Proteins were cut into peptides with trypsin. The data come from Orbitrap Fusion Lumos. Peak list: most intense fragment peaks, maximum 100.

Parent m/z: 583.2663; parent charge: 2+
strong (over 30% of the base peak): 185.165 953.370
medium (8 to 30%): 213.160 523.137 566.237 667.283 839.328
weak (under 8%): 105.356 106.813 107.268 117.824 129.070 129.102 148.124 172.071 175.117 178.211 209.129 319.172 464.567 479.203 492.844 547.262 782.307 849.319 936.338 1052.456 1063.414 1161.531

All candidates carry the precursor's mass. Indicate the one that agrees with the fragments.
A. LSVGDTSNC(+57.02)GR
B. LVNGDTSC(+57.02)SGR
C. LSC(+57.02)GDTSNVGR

Answer: B
Per candidate, the matched b and y ions number 2 for A, 10 for B and 2 for C.

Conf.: near certain, 99%
Fragment matches:
- NG internal, 172.07
- y1, 175.12
- a2, 185.17
- b2, 213.16
- y3, 319.17
- y4, 479.20
- y5, 566.24
- y6, 667.28
- y7, 782.31
- y8, 839.33
- y9-NH3, 936.34
- y9, 953.37
- y10, 1052.46